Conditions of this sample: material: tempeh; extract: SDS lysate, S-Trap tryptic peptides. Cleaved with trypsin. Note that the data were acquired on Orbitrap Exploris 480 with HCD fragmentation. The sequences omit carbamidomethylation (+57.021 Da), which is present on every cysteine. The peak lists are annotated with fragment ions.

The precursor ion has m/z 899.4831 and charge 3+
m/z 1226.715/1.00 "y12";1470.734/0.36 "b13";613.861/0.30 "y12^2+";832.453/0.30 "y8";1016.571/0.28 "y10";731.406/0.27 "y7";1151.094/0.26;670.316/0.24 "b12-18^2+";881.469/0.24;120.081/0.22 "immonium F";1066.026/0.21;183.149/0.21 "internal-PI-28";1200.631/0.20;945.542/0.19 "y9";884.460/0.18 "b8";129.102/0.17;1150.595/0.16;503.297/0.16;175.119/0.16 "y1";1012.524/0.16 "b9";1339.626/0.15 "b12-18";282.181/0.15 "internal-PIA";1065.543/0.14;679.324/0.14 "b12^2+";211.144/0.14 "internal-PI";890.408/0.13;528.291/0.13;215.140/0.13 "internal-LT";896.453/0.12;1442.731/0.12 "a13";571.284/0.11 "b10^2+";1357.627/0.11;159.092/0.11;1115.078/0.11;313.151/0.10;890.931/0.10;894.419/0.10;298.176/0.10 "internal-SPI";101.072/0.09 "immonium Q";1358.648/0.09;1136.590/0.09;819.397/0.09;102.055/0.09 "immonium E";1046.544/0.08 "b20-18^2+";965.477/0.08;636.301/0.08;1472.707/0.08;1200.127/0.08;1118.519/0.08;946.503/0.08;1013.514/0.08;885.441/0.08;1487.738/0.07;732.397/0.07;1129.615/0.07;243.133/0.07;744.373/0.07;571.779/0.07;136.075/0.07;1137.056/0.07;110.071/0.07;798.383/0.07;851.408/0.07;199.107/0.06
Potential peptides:
* GFERPSPIQEESIPIALTGSDILAR - strong, 90%
Molecular formula: C119H194N32O39
Calculated mass: 2695.4181 Da
Mass error: +3.5 ppm
Share of listed intensity explained: 55%
Cleavages seen: 10 of 24
Observed mass: 2695.427 Da
Residues whose order the peaks leave open: G1-I8, E11-S12, P14-I15, G19-A24